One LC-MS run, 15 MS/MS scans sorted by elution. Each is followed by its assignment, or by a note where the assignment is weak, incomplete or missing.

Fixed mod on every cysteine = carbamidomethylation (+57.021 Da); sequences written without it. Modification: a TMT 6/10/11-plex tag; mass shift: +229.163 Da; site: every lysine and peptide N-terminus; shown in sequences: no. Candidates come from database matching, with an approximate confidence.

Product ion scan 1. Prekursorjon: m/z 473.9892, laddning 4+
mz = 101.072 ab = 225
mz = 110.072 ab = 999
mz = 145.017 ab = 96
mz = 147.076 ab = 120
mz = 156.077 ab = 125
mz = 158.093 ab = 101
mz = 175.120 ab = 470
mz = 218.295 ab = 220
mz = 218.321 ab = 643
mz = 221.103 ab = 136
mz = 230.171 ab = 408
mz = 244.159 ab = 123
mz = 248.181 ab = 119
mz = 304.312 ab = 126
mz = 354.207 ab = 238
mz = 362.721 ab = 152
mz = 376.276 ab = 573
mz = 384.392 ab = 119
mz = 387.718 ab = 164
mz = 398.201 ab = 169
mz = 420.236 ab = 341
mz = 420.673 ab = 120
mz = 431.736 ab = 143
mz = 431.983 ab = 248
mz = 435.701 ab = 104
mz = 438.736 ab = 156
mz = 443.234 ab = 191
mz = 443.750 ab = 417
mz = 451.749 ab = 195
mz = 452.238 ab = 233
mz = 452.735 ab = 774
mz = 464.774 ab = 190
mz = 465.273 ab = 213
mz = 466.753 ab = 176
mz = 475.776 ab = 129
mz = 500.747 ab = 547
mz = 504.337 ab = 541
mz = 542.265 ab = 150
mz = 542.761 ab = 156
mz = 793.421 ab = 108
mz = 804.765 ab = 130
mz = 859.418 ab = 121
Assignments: -
Putative peptide: not identified

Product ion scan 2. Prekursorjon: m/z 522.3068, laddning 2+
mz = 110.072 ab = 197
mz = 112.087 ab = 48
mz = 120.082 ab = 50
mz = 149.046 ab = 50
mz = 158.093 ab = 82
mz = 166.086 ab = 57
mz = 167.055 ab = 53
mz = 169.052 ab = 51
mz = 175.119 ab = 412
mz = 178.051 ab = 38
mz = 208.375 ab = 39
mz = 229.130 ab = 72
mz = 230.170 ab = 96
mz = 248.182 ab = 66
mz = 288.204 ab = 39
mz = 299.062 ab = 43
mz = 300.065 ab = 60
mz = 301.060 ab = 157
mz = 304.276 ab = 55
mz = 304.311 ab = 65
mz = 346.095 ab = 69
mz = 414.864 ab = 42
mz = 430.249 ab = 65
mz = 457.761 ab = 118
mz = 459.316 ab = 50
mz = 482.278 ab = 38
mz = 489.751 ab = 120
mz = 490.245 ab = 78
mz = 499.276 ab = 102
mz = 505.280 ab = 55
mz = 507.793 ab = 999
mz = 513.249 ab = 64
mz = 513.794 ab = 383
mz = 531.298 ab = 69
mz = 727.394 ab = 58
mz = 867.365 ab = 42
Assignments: -
Putative peptide: unidentified

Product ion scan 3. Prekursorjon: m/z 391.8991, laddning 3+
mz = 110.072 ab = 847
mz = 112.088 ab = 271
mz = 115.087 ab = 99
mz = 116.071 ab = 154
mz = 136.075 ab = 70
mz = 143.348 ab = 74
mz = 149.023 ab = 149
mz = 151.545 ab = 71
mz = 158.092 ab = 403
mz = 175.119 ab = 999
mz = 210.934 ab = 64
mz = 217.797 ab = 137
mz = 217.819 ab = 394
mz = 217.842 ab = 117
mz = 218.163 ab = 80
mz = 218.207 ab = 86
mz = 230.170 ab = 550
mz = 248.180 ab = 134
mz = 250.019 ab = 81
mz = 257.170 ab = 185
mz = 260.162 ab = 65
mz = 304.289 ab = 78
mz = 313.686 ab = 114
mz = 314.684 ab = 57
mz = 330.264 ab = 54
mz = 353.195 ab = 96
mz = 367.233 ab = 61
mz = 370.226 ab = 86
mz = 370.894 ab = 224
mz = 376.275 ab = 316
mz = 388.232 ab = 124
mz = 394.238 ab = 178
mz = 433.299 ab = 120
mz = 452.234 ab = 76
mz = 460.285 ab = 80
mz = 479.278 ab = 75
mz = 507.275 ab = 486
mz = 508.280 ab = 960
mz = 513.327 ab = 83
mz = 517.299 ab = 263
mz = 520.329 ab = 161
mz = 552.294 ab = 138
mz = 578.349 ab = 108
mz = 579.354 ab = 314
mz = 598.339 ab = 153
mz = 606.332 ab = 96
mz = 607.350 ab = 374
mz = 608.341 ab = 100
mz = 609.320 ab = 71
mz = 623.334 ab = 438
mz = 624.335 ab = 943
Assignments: 110.072 imm H, 230.170 intact tag, 376.275 y1, 517.299 b3, 520.329 y3, 433.299 y2, 460.285 b2
Putative peptide: MVGHSGK, 55%; or none of these, 45%

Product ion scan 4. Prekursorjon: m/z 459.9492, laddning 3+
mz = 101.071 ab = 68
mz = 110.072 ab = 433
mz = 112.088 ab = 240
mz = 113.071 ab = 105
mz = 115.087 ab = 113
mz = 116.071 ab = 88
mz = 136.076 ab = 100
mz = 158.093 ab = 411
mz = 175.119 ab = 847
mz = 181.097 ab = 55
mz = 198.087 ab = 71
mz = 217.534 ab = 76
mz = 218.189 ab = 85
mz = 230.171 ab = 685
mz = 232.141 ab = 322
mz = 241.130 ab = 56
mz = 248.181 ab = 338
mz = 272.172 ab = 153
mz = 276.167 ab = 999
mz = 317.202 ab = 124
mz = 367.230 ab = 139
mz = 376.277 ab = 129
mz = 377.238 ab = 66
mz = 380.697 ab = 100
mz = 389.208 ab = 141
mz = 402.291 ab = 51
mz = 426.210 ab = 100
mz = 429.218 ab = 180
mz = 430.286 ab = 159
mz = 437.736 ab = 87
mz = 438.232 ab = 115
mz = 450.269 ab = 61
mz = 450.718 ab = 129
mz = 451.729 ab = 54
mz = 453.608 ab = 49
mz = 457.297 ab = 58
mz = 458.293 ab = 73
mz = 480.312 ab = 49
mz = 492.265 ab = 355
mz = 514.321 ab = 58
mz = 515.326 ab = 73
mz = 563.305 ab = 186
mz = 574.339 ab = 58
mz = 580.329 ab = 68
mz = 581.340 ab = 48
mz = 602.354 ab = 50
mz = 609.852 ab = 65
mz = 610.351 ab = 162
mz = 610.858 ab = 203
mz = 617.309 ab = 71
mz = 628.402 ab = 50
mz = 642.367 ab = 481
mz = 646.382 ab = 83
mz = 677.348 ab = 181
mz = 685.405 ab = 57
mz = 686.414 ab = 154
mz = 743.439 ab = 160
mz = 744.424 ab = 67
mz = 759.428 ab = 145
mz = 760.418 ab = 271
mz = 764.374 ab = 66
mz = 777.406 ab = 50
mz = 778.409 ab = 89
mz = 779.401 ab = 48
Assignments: -
Putative peptide: unknown

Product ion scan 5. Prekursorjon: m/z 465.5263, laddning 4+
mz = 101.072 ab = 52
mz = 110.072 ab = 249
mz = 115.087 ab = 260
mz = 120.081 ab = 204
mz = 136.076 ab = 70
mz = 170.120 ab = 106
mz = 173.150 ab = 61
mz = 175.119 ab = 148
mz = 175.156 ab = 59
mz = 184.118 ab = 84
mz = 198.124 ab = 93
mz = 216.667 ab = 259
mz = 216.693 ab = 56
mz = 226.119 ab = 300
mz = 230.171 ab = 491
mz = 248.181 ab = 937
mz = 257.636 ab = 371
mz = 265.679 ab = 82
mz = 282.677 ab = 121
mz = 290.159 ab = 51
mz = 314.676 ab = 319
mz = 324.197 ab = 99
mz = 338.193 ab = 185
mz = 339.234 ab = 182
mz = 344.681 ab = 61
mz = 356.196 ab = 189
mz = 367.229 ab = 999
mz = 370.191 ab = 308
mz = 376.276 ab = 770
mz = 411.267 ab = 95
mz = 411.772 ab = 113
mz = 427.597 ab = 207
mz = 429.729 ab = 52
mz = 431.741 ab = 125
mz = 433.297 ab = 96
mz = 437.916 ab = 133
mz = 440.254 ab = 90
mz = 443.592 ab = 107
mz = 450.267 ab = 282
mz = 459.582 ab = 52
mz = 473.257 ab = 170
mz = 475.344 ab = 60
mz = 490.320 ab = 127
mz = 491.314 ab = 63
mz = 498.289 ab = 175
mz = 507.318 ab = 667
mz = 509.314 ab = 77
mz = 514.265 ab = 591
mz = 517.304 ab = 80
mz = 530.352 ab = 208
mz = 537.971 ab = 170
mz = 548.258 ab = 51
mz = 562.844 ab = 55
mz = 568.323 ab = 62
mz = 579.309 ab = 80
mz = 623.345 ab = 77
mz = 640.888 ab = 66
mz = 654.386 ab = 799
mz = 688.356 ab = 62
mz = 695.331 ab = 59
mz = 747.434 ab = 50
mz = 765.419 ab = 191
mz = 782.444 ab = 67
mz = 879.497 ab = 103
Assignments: -
Putative peptide: unidentified

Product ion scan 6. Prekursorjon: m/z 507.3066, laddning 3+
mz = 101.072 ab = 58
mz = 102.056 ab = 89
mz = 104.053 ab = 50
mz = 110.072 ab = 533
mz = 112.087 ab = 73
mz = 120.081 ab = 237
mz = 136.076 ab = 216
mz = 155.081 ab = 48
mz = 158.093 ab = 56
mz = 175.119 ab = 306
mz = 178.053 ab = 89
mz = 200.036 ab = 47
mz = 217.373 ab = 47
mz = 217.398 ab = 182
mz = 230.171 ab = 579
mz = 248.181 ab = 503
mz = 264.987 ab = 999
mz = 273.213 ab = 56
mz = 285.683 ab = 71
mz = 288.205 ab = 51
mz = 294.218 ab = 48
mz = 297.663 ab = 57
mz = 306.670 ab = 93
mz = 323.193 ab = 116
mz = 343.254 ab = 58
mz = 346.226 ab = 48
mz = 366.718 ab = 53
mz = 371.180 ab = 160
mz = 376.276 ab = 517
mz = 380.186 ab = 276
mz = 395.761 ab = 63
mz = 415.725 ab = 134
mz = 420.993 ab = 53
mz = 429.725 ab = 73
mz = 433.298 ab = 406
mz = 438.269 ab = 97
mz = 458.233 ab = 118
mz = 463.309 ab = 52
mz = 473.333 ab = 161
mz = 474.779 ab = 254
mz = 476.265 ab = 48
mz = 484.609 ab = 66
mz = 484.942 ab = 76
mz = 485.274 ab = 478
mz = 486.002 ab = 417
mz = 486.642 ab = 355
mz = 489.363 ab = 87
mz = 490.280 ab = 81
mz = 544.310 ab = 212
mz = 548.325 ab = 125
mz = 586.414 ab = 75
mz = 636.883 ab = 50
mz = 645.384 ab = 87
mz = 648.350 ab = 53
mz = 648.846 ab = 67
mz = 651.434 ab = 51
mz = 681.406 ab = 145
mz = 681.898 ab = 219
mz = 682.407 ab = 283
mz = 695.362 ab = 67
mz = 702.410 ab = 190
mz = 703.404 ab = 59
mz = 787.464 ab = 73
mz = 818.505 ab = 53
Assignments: 230.171 intact tag, 175.119 y1, 702.410 y7, 458.233 y10-18^2, 323.193 y6^2, 438.269 b5^2, 645.384 y6, 112.087 imm R-17, 285.683 y5-18^2, 158.093 y1-17, 818.505 b4, 288.205 y2, 294.218 b1^2
Putative peptide: KSSGGGRGSLR, 35%; or none of these, 65%

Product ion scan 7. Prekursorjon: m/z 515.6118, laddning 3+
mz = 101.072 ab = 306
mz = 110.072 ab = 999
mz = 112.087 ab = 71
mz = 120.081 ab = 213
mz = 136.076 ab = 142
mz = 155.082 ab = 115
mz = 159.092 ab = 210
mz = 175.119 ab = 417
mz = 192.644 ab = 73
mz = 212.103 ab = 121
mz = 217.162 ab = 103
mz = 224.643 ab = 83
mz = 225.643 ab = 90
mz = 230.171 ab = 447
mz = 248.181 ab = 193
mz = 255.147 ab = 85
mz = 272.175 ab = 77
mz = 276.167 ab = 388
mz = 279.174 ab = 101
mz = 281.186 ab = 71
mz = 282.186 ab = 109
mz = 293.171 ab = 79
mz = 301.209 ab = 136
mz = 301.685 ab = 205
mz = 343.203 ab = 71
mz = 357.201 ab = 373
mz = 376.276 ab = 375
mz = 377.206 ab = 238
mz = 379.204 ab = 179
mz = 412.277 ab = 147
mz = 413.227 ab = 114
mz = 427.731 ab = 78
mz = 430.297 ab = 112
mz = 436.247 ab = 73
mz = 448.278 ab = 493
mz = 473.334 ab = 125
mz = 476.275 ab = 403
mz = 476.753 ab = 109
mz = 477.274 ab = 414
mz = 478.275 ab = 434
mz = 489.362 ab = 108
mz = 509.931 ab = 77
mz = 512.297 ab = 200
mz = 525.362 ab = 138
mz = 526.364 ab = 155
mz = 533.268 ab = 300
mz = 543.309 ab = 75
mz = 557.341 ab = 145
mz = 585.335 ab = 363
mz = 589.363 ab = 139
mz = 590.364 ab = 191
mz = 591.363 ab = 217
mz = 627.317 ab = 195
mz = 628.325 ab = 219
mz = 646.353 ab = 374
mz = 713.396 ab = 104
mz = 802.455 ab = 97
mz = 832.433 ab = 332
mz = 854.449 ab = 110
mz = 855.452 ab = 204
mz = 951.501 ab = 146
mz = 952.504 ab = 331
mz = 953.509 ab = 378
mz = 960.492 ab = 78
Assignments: -
Putative peptide: unidentified

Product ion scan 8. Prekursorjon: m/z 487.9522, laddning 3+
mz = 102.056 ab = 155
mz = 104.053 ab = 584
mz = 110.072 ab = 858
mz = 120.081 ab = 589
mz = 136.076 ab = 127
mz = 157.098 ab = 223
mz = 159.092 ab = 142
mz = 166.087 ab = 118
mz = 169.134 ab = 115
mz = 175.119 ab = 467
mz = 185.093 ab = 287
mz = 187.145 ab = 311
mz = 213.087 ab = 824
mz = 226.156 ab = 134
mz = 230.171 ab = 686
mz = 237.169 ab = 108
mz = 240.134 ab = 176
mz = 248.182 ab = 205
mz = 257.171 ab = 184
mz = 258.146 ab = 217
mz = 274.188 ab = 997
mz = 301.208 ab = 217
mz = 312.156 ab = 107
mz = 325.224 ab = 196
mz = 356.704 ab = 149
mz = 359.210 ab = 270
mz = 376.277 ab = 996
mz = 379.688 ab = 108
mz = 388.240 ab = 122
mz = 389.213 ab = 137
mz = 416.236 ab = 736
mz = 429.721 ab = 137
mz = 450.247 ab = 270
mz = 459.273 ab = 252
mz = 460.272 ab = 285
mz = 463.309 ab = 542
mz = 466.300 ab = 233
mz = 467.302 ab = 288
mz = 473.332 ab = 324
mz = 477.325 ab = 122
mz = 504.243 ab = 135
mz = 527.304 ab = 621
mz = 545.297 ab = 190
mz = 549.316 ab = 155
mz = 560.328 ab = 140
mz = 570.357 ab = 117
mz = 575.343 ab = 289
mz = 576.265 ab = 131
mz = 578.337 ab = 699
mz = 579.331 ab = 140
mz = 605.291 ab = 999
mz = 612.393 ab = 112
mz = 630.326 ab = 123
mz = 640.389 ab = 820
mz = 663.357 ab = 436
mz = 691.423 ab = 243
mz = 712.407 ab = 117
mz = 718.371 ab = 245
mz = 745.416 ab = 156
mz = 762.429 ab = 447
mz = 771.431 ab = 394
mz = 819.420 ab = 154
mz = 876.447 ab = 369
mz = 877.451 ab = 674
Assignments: -
Putative peptide: unidentified

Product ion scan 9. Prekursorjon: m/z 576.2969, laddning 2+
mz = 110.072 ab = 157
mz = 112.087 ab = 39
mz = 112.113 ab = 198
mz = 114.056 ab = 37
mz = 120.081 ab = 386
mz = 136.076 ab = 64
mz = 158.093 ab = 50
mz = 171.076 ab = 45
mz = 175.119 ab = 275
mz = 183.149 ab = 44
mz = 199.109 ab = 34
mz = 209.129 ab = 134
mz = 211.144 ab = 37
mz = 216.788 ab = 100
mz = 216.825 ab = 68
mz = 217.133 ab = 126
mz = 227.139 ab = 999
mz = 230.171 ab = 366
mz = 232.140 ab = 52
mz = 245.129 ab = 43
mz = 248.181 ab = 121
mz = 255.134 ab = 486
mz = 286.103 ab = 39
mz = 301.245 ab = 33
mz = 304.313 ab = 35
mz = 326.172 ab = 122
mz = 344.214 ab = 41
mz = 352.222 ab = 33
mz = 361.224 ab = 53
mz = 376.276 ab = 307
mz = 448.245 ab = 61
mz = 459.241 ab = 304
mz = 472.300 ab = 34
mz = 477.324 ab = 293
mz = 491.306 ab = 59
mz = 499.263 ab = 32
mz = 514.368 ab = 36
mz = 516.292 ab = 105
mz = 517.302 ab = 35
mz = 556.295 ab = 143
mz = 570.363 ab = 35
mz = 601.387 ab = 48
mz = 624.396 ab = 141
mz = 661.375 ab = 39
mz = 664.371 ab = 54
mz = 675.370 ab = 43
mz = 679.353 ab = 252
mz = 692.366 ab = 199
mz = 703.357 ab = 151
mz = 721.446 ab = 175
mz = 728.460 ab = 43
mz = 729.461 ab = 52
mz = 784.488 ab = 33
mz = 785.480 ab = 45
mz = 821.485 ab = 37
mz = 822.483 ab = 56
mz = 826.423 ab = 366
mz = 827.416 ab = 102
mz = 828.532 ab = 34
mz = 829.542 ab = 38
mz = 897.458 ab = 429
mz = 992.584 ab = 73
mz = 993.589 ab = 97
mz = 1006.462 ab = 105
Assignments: -
Putative peptide: no confident match
Some peaks fit a peptide that may have been co-isolated: NDPFTSDPFTK/3 at m/z 576.31, with 376.276 y1, 459.241 b2, 477.324 y2, 556.295 b3, 624.396 y3, 703.357 b4, 721.446 y4, 1006.462 b7

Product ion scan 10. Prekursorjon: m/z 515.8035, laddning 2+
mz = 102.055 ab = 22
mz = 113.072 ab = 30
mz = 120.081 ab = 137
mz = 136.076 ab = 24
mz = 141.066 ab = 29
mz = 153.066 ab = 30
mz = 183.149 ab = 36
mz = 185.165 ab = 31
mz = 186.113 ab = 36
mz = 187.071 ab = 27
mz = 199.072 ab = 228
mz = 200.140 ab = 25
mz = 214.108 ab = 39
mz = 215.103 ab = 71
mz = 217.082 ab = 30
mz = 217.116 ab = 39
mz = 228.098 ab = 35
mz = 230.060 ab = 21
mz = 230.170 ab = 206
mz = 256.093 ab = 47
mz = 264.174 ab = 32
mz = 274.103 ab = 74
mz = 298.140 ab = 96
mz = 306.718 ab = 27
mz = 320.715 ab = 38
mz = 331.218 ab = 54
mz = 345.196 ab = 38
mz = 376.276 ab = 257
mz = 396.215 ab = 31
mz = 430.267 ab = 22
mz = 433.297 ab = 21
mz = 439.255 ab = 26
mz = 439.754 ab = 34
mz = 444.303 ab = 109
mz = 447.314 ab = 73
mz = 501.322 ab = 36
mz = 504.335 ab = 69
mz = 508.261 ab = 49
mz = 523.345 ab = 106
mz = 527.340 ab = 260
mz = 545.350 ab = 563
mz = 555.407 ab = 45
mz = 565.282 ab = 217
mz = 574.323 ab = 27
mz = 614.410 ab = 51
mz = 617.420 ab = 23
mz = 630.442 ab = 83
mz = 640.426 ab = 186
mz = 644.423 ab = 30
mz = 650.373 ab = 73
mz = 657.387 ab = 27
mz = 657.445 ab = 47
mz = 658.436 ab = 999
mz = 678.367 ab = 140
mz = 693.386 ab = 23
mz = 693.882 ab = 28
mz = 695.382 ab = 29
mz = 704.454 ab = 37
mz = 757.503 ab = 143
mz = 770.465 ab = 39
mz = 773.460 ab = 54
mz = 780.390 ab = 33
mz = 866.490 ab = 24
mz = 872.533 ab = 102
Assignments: -
Putative peptide: no reliable match

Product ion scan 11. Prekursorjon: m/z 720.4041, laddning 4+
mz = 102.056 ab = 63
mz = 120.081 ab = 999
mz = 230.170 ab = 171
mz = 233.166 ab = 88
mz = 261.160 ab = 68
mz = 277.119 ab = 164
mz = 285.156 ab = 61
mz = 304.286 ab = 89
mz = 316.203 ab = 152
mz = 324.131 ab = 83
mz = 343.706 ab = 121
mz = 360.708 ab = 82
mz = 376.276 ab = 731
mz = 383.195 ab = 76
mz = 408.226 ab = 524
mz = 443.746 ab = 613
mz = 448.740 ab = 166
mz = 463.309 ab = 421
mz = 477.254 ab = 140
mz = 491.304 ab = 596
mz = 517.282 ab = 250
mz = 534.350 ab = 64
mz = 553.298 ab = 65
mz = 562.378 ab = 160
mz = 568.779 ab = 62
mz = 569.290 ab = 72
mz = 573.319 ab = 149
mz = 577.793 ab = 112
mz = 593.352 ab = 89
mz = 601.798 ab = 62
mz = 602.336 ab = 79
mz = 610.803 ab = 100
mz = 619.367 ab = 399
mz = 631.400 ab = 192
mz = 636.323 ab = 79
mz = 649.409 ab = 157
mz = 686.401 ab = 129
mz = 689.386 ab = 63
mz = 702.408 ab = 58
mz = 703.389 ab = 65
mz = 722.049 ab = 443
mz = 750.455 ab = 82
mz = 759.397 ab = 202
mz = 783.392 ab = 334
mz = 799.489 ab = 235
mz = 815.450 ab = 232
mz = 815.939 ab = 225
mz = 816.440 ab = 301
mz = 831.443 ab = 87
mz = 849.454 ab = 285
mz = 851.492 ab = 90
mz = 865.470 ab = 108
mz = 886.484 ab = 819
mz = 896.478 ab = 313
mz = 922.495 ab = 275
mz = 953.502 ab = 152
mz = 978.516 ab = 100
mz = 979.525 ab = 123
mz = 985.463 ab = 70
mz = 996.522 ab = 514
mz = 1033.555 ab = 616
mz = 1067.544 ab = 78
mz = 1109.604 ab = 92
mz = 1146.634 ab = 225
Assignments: 376.276 y1, 463.309 y2, 816.440 b13^2 13C, 922.495 b15^2, 815.939 b13^2, 759.397 b12^2, 631.400 y4-18, 230.170 intact tag, 562.378 y3, 649.409 y4, 316.203 y4-18^2, 865.470 b14^2, 750.455 y5, 102.056 imm E
Putative peptide: GITEDDGRPIYALVNLATTSVSK, 90%
Elemental formula: C121[13C]8H214N30[15N]2O41
Order taken from the database: G1-A12, L16-T18

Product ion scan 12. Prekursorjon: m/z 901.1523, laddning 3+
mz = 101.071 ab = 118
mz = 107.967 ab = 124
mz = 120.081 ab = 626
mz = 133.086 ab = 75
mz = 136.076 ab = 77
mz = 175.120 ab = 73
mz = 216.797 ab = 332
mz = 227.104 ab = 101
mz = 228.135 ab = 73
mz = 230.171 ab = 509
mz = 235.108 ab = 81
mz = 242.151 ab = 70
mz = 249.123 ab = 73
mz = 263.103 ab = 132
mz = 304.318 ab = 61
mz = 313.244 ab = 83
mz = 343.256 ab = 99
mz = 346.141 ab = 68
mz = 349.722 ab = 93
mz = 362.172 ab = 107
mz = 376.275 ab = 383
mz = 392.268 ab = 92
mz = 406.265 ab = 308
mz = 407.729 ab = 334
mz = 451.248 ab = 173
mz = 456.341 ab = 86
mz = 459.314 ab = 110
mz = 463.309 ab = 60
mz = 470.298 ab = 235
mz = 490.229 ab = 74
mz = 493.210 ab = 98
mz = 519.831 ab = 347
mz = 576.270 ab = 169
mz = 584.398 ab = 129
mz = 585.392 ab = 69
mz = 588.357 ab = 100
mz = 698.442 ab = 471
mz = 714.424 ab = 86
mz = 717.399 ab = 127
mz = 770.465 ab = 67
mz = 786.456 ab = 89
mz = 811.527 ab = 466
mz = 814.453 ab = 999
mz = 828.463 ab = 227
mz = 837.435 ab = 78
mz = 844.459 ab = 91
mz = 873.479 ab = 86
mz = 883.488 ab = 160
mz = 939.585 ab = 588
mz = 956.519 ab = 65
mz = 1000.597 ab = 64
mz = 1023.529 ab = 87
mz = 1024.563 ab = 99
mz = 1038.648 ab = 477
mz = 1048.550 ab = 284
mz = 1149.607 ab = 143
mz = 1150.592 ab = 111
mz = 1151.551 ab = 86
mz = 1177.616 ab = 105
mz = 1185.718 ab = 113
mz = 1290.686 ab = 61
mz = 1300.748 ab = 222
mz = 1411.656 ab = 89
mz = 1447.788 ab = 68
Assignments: -
Putative peptide: unassigned

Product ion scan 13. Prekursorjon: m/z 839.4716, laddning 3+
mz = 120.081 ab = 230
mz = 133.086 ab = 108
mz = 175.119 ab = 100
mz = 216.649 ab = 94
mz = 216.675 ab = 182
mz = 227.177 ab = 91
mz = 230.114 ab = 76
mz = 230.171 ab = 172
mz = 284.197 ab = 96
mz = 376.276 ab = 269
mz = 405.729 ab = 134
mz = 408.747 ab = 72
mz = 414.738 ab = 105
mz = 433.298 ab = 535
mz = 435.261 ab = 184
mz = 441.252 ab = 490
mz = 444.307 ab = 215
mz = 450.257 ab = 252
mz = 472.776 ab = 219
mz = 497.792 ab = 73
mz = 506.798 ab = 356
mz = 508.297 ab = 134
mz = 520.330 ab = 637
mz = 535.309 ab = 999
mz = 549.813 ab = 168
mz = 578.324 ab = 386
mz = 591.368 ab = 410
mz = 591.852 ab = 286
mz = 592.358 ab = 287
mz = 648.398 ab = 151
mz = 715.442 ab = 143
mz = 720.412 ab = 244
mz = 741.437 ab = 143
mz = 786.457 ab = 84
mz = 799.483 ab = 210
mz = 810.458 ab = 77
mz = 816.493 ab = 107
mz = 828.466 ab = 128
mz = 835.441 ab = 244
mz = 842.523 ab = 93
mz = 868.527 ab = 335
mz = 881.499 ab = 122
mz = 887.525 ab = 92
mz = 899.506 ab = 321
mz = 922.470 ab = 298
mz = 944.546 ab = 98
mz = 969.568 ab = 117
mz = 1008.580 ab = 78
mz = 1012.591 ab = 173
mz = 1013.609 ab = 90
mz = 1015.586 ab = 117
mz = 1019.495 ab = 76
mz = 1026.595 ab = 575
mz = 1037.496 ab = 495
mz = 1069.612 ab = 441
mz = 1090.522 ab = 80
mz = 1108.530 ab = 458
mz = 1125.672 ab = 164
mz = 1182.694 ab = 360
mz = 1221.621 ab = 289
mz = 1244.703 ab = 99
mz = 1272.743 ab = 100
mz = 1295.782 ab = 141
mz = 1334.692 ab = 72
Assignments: 520.330 y3, 433.298 y2, 1037.496 y8, 1108.530 y9, 1069.612 b9, 591.368 y4, 1182.694 b10, 899.506 b7, 922.470 y7, 1221.621 y10, 376.276 y1, 835.441 y6, 720.412 y5, 444.307 b2, 1012.591 b8, 230.171 intact tag, 741.437 b5, 1295.782 b11, 828.466 b6, 881.499 b7-18, 284.197 int. LGL, 227.177 int. LI, 1090.522 y9-18, 810.458 b6-18, 230.114 int. ASA, 1019.495 y8-18, 1334.692 y11
Putative peptide: TIPEASALGLILADSDEASGK, 99%
Elemental formula: C104[13C]8H188N24[15N]2O38
Order taken from the database: T1-I2, P3-A5

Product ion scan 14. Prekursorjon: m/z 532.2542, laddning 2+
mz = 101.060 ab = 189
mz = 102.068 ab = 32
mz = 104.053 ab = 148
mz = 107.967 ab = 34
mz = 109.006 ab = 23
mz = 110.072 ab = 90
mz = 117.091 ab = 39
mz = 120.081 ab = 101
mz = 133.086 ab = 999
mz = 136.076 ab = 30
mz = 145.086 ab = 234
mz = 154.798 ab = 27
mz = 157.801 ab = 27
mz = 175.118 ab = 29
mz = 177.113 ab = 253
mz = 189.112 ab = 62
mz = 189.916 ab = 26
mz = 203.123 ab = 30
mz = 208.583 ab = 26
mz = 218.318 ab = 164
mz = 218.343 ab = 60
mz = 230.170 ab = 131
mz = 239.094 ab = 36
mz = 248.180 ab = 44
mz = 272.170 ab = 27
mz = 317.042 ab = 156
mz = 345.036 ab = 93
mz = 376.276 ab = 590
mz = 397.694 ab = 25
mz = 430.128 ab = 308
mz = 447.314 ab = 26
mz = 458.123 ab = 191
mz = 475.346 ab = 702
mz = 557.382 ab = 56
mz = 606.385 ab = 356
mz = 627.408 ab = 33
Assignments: -
Putative peptide: no peptide assigned

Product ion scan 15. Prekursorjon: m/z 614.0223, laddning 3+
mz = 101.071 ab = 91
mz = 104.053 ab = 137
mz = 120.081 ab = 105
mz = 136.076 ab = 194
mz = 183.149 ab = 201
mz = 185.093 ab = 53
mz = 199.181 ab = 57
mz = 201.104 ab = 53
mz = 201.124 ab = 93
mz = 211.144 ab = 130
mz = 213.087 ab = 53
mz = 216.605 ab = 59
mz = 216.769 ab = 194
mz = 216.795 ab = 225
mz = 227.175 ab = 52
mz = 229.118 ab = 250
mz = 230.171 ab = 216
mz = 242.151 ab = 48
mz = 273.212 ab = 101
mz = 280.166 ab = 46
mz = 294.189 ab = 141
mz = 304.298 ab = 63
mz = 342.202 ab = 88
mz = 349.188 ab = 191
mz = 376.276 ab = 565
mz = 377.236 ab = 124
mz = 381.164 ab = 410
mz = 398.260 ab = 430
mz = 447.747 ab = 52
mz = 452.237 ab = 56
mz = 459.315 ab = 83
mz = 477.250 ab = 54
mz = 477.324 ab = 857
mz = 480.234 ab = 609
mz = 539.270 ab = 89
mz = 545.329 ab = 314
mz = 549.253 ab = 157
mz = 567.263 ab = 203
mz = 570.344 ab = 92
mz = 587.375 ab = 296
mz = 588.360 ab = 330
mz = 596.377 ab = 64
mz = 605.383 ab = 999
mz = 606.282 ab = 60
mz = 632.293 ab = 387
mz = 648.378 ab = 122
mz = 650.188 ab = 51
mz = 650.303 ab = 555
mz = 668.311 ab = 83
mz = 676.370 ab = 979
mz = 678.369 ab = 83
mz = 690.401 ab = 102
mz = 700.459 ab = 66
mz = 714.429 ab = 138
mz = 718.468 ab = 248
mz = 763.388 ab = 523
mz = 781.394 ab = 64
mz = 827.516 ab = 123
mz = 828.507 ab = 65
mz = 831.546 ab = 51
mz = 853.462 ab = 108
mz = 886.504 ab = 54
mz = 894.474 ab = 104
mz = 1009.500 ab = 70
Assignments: -
Putative peptide: unknown

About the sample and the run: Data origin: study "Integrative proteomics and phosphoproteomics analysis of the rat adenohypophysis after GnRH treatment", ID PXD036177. The material is from Rattus norvegicus. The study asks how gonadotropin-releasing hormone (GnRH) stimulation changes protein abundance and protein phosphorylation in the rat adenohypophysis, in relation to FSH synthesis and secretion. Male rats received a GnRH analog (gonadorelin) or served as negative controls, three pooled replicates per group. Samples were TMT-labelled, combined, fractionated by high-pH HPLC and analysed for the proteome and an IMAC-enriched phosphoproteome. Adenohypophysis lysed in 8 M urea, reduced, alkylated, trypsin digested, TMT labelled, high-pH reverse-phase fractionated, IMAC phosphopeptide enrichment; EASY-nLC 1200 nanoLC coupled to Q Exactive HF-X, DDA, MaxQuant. Experimental condition: material: adenohypophysis; multiplexed conditions: negative control and GnRH (gonadorelin) treated. Protease for the digest: trypsin. Spectra were acquired by HCD fragmentation.